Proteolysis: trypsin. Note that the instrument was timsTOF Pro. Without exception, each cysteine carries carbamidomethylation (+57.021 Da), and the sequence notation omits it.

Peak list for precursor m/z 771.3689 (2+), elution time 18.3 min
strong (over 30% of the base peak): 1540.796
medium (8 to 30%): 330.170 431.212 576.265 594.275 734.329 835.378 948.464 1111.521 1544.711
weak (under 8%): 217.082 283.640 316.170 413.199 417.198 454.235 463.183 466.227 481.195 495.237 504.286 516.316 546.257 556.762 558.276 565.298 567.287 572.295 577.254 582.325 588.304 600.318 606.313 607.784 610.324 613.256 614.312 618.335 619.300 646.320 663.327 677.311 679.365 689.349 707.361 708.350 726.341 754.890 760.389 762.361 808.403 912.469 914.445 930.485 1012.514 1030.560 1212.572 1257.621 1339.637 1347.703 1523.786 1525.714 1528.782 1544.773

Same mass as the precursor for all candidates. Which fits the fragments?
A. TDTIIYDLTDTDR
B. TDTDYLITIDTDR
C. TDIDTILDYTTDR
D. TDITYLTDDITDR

D. b and y ions matched in the spectrum: 6 for A, 3 for B, 4 for C and 14 for D.

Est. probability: 98%
Annotated peaks:
- b(2), 217.082
- b(3), 330.170
- b(4)-H2O, 413.199
- b(4), 431.212
- y(8)-NH3++, 466.227
- y(4), 504.286
- b(5)-H2O, 576.265
- b(5), 594.275
- y(5), 619.300
- y(11)++, 663.327
- a(6), 679.365
- b(6)-H2O, 689.349
- b(6), 707.361
- y(6), 734.329
- precursor-H2O++, 762.361
- b(7), 808.403
- y(7), 835.378
- y(8), 948.464
- y(9), 1111.521
- y(10), 1212.572